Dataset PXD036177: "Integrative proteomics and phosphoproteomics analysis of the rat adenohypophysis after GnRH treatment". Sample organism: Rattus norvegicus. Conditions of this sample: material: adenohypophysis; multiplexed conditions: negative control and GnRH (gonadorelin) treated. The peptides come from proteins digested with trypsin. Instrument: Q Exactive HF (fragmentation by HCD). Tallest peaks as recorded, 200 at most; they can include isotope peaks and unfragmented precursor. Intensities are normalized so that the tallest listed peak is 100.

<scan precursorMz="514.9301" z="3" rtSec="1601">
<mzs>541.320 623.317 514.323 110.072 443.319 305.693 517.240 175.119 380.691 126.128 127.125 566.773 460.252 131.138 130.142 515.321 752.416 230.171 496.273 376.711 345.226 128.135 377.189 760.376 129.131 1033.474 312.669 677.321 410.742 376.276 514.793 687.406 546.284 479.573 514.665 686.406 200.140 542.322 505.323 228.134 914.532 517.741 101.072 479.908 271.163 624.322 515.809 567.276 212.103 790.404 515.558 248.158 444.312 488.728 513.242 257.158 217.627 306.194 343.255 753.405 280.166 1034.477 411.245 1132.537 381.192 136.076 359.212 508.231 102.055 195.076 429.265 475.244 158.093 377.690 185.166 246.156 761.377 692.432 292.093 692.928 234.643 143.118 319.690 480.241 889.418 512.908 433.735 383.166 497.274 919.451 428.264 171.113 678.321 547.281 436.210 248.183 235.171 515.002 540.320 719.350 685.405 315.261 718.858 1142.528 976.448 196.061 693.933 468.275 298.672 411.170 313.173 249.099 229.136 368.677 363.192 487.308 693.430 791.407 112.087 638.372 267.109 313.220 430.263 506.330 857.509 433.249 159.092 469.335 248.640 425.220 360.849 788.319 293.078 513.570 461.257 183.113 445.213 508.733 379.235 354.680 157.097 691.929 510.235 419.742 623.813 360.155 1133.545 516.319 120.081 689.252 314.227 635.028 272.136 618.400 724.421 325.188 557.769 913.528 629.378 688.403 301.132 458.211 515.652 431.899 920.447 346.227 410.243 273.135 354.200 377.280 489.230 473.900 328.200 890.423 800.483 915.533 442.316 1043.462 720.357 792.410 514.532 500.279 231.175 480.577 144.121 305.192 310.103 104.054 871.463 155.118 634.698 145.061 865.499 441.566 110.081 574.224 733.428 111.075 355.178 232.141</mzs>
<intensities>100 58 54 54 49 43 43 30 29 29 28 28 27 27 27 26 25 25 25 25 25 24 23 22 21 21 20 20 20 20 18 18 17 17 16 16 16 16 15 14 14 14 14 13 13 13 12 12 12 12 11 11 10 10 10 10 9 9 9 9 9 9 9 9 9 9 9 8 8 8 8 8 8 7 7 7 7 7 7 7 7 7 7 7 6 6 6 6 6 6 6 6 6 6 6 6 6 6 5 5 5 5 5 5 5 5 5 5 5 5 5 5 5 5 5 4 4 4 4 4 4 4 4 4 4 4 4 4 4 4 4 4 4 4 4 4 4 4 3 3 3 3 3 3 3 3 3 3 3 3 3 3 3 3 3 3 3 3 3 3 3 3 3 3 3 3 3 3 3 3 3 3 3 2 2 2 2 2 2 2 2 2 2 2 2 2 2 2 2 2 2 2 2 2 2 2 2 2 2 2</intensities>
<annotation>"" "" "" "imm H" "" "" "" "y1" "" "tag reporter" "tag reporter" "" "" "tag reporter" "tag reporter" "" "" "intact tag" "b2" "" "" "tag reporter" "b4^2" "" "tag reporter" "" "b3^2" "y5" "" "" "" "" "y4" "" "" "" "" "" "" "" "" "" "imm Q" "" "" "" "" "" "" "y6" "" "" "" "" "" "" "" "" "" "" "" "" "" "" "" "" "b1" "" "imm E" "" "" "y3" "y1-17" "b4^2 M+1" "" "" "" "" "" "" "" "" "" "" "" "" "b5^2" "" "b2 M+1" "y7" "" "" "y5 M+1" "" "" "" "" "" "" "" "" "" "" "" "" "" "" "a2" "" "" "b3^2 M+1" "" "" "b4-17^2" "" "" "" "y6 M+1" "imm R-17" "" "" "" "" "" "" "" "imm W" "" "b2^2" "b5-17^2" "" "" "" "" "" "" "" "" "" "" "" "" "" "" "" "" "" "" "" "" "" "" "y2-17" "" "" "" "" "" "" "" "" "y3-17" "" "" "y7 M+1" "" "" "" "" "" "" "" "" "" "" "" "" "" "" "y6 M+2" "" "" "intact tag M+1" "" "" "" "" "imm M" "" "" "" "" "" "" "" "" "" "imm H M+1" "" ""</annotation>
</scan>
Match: [+229.1629]-EHQELMAWNR
Probability correct: 99%
Close rivals: none found
Modifications: a TMT 6/10/11-plex tag on the N-terminus | Formula: C64[13C]4H104N19[15N]O19S | Error: +4.7 ppm | Cleavages seen: 8 of 9 | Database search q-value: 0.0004 | Precursor neutral mass: 1541.768 Da | Order not fixed by the main ion series: W8-N9